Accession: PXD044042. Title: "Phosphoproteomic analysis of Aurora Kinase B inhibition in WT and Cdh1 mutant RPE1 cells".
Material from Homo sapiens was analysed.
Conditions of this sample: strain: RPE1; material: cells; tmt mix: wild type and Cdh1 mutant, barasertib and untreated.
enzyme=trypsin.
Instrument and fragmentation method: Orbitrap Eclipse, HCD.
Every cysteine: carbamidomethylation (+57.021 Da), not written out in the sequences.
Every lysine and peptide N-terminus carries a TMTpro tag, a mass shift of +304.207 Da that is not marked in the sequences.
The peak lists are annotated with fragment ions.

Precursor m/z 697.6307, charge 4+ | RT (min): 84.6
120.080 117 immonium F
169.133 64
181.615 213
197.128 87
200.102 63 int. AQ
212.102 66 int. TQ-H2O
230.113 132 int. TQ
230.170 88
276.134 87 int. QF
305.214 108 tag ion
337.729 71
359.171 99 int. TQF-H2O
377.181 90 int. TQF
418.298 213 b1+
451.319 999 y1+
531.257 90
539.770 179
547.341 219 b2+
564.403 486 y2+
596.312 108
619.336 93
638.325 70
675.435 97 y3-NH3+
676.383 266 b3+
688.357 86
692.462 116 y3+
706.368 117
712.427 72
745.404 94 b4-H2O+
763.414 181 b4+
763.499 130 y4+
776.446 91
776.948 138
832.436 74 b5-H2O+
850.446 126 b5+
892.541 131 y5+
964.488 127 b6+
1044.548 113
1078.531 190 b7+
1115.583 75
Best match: LEESSNNLTQFQTVEAQLK
Match probability: 0.99
Modifications: only the fixed ones | Mass error: -0.4 ppm | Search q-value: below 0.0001 | Neutral mass: 2786.494 Da